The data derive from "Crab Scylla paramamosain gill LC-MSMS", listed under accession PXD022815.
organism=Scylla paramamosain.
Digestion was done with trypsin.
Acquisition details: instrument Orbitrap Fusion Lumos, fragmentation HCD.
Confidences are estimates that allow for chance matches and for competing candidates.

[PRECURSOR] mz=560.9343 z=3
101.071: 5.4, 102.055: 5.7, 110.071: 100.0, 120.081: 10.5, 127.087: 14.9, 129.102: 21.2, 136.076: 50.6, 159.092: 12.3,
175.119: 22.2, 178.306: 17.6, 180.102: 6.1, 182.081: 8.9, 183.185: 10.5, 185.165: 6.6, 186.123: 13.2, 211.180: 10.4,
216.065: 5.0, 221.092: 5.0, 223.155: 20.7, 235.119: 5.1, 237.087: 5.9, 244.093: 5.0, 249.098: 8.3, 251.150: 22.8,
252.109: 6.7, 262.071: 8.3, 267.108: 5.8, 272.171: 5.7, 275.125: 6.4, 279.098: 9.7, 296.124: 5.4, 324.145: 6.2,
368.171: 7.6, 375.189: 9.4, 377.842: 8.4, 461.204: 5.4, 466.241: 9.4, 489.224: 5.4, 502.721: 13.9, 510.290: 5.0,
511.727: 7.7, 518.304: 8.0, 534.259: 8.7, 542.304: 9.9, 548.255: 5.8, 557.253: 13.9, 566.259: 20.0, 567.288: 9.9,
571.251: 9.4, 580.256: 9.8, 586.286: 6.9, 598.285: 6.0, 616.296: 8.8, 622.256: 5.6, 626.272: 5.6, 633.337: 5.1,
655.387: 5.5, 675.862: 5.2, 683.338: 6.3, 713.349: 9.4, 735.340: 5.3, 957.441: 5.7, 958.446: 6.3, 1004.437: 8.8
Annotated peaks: y1 +Y 182.081, y2 +N 296.124, b2 +HL 251.150, b5 +M(+15.99)NN 626.272, b8++ +HTG 461.204, b9++ +T 511.727, b10++ +H 580.256, y2-NH3 279.098, b9-CH4SO 958.446, b9-H2O 1004.437, b9-H2O++ 502.721, b10-H2O++ 571.251, a2 223.155, imm(H) 110.071, imm(Y) 136.076
Candidate: HLM(+15.99)NNHTGTHILNY
ID confidence: very strong
Modified residues: oxidation on M3
Molecular formula: C72H109N23O22S
Calculated monoisotopic mass: 1679.7838 Da
Error: -1.6 ppm
Cleavages seen: 7 of 13
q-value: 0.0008
Source protein: Alanine--tRNA ligase (O3P69_010690, A0AAW0TF76)
Protein's organism: Scylla paramamosain